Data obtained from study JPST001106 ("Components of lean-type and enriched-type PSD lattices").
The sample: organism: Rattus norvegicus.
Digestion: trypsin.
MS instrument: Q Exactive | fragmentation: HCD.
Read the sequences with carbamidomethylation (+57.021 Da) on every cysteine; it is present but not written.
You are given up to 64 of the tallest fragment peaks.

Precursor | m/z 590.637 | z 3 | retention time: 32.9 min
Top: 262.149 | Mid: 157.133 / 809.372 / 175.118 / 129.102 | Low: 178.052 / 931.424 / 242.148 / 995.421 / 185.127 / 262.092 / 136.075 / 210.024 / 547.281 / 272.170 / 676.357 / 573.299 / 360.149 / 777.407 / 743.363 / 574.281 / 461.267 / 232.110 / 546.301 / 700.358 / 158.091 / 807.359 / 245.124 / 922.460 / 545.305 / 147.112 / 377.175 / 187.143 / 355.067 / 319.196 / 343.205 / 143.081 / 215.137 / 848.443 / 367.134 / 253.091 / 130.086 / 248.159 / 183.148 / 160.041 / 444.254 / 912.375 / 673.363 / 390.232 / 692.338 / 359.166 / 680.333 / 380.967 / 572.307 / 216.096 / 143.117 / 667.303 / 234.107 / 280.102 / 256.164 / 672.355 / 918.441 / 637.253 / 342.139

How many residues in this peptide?
Residue count: 18.

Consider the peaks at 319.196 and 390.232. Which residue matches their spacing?
The residue matching the gap of 71.036 is alanine (A), residue mass 71.037.

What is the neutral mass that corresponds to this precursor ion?
M = (m/z − 1.00728) × 3 = 1768.889 Da.

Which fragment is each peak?
147.11 is y1, 248.16 is y2, 319.20 is y3, 390.23 is y4, 461.27 is y5, 676.36 is y7, 777.41 is y8, 848.44 is y9, 143.08 is b2, 256.16 is b3, 680.33 is b7, 809.37 is b8, 922.46 is b9, 129.10 is y1-H2O, 130.09 is y1-NH3, 572.31 is y6-NH3

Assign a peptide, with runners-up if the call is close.
AALAHSEEIATSQAAATK - 0.99
Further peaks fit a co-eluting peptide: ALGMDM[Oxidation]TTAPR, 2+, precursor 590.28. Ions: 175.12 is y1, 185.13 is b2, 242.15 is b3, 272.17 is y2, 343.21 is y3, 444.25 is y4, 545.31 is y5, 692.34 is y6, 807.36 is y7, 995.42 is y9